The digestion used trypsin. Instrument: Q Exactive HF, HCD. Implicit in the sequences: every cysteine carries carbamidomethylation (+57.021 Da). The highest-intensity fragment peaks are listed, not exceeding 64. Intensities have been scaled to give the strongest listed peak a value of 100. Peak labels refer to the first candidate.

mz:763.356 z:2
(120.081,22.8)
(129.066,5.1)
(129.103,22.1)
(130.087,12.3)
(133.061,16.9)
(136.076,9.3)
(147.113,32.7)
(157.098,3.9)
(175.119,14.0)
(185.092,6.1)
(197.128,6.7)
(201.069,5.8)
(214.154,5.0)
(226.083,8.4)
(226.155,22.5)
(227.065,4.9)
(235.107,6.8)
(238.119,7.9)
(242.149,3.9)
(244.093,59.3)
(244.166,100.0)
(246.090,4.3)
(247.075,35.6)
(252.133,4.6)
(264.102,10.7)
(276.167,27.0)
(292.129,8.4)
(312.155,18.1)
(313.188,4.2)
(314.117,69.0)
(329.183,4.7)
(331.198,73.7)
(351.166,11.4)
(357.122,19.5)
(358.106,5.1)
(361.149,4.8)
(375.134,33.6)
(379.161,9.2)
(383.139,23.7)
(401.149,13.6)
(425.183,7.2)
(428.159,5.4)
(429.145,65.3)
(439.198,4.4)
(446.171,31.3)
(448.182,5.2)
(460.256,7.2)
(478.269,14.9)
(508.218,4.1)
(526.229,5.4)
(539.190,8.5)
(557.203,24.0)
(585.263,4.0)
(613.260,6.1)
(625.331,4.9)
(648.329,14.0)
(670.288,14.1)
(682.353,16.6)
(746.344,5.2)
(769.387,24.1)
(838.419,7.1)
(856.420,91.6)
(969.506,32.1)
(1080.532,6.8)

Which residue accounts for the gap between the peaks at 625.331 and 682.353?
The residue matching the gap of 57.022 is glycine (G), residue mass 57.021.

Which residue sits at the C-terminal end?
K = lysine.

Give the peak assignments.
120.08 → F immonium
129.10 → y1-H2O+
130.09 → y1-NH3+
147.11 → y1+
157.10 → int SP-CO
185.09 → int SP
214.15 → int QI-CO
226.16 → y2-H2O+
235.11 → int FS
242.15 → int QI
244.09 → int DQ
244.17 → y2+
247.08 → int MD
292.13 → int SGF
313.19 → y3-H2O+
314.12 → b3+
329.18 → int QIS
331.20 → y3+
375.13 → int MDQ
379.16 → int SSGF
401.15 → a4+
429.15 → b4+
439.20 → int SGFF
446.17 → int AMDQ
460.26 → y4-H2O+
478.27 → y4+
539.19 → b5-H2O+
557.20 → b5+
625.33 → y5+
670.29 → b6+
682.35 → y6+
769.39 → y7+
856.42 → y8+
969.51 → y9+
1080.53 → y10-NH3+

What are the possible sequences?
[Gln->pyro-Glu]-QAMDQISSGFFSPK
How sure: 0.99

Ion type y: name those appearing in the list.
y1, y2, y3, y4, y5, y6, y7, y8 and y9.

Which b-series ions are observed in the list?
b3, b4, b5 and b6.

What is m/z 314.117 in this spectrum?
The peak at m/z 314.117 comes from b3+, that is, the first 3 residues (QAM), charge 1+.